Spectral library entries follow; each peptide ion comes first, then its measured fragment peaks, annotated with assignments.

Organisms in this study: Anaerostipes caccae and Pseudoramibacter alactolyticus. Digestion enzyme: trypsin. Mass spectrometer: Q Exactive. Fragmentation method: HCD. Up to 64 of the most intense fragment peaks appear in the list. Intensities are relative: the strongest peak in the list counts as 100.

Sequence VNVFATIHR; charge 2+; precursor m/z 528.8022
74.06 [9] [imm(T)]
84.05 [12]
84.08 [34]
86.10 [100] [imm(L/I)]
87.06 [7] [imm(N)]
101.06 [4]
101.07 [10]
102.06 [9]
104.05 [7]
110.07 [22] [imm(H)]
112.09 [4] [imm(R-17)]
120.08 [43] [imm(F)]
128.08 [8]
129.07 [6]
129.10 [34]
130.09 [6]
133.06 [4]
136.08 [32]
141.10 [5]
147.11 [15]
152.07 [6]
157.13 [7]
158.09 [6] [y(1)-17]
169.10 [6]
171.11 [6]
173.09 [5] [int(AT)]
173.13 [5]
175.12 [24] [y(1)]
183.11 [4]
185.13 [4]
185.16 [15]
186.09 [4]
186.12 [16] [a(2)]
197.09 [9] [b(2)-17]
197.13 [4] [int(TI-18)]
199.18 [4]
201.09 [6]
201.12 [5]
207.11 [4]
211.14 [4]
213.16 [6]
214.12 [46] [b(2)]
215.14 [5] [int(TI)]
219.15 [5]
226.08 [5]
228.13 [8]
235.11 [5]
244.09 [6]
251.15 [5] [int(IH)]
268.17 [5]
313.19 [8] [b(3)]
415.24 [5]
526.31 [9] [y(4)]
597.35 [25] [y(5)]
637.82 [6]
669.31 [4]
687.35 [13]
727.39 [4] [y(6)-17]
736.88 [4]
738.57 [4]
744.42 [42] [y(6)]
765.42 [4]
843.47 [16]
957.52 [5] [y(8)]
Confidence: confident

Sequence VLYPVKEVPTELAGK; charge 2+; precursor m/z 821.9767
120.08 [43]
129.09 [10]
129.10 [100] [y(1)-18]
129.11 [20]
130.09 [16] [y(1)-17]
136.08 [75] [imm(Y)]
143.12 [36]
147.11 [41] [y(1)]
168.45 [13]
169.10 [15]
169.13 [29]
171.11 [30]
175.12 [16]
185.16 [52] [a(2)]
186.12 [14] [y(2)-18]
187.07 [13]
187.14 [16]
196.56 [12]
204.13 [50] [y(2)]
207.11 [32]
209.09 [22]
213.16 [90] [b(2)]
215.14 [16]
218.02 [13]
219.15 [35]
235.11 [39]
244.17 [15]
247.14 [22]
268.16 [17]
272.16 [21]
275.17 [19] [y(3)]
288.20 [39]
325.03 [16]
325.23 [18] [int(PVK)]
334.17 [21]
356.23 [16]
360.19 [21] [int(YPV)]
532.28 [17]
553.34 [25] [int(PVKEV)]
619.35 [25] [b(11)-18^2]
634.37 [88] [y(12)^2]
687.14 [24]
690.13 [22]
715.40 [86] [y(7)]
744.35 [28]
814.47 [38] [y(8)]
875.48 [24]
928.56 [39] [b(8)]
943.51 [54] [y(9)]
1064.61 [27]
1071.61 [57] [y(10)]
1100.58 [24]
1170.67 [36] [y(11)]
1267.72 [86] [y(12)]
Confidence: confident